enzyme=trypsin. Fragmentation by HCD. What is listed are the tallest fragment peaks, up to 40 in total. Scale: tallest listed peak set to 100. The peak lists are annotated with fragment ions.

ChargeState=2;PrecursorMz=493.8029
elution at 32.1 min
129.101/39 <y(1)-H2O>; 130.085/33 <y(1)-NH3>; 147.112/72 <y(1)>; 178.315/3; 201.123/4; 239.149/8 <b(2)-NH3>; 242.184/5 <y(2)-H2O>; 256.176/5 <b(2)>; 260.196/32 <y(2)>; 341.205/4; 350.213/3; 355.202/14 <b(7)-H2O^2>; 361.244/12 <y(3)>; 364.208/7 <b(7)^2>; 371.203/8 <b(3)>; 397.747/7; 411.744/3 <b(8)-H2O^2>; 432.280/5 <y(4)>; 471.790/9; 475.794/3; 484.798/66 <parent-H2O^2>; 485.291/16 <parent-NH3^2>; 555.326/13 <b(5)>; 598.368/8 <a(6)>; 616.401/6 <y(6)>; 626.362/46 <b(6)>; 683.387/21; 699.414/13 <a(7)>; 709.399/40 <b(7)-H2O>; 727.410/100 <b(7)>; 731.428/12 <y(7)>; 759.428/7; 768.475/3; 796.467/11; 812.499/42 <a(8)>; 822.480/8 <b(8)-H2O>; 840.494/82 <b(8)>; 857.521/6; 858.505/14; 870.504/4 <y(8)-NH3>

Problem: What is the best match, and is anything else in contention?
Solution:
1. VRDALATLK | 99%

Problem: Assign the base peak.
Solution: The peak at m/z 727.410 comes from b(7), that is, the first 7 residues (VRDALAT), charge 1+.

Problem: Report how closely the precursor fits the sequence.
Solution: theoretical_mz=493.8033; error=-0.8 ppm.

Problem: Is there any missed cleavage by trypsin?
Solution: 1, on the C-terminal side of R2.